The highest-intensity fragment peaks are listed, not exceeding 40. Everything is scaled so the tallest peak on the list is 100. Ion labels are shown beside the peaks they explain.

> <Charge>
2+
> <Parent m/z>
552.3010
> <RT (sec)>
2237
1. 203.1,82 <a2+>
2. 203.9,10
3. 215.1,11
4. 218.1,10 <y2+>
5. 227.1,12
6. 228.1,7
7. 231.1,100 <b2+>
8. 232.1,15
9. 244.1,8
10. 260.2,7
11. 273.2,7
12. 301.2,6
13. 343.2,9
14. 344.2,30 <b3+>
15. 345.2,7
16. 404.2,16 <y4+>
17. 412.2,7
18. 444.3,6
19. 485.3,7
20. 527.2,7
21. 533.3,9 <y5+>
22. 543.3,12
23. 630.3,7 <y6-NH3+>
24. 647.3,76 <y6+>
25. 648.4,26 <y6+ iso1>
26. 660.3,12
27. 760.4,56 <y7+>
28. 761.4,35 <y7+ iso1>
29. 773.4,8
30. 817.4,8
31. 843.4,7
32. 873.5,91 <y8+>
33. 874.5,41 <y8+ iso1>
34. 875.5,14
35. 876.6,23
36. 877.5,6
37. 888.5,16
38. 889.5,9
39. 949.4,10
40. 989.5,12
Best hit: TELINESVAK - near certain, 99%
Formula: C47H82N12O18; Monoisotopic mass: 1102.5870 Da; Backbone bonds with an ion: 6 of 9; Specificity: one end was not made by the enzyme; Stretches of unproven order: T1-E2, S7-V8, A9-K10

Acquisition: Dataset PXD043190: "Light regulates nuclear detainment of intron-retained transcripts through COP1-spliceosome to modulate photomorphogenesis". The sample originates from Arabidopsis thaliana. Sample details: genotype: DCS6 overexpression (YFP tag); treatment: immunoprecipitation bait DCS6 (YFP tag). Peptides were generated by digestion with trypsin. MS2 spectra: HCD, acquired on Orbitrap Fusion. Low-resolution MS/MS; allow 0.5 m/z on fragment masses.